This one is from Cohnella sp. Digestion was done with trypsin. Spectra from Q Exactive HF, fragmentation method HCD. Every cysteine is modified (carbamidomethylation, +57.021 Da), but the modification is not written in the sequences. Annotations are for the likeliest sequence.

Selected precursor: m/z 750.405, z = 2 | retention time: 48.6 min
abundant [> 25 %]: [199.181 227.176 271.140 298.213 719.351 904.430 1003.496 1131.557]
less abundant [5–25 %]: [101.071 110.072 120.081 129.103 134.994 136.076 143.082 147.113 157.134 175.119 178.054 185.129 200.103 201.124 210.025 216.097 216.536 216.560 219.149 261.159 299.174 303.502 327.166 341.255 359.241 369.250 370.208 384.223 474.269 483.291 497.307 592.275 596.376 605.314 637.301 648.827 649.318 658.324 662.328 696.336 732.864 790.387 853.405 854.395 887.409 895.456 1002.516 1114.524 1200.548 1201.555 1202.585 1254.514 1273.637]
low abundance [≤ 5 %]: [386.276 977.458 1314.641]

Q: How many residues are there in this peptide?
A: Residues: 15.

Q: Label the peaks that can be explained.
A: 175.119: y1 +R, 359.241: y3 +AL, 474.269: y4 +D, 605.314: y5 +M, 662.328: y6 +G, 719.351: y7 +G, 790.387: y8 +A, 904.430: y9 +N, 1003.496: y10 +V, 1131.557: y11 +Q, 1202.585: y12 +A, 1273.637: y13 +A, 227.176: b2 +LL, 298.213: b3 +A, 369.250: b4 +A, 497.307: b5 +Q, 596.376: b6 +V, 887.409: y9-NH3, 1114.524: y11-NH3, 199.181: a2, 341.255: a4, 143.082: int. AA, 157.134: int. LA-CO, 185.129: int. LA, 200.103: int. AQ, 271.140: int. AAQ, 299.174: int. AQV, 370.208: int. AAQV, 384.223: int. LAAQ, 101.071: Imm-Q

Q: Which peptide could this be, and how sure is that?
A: LLAAQVNAGGMDALR (99%)

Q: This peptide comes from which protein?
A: Alanine--tRNA ligase (alaS, A0A3D9KFU2, Cohnella phaseoli), residues 774 to 788.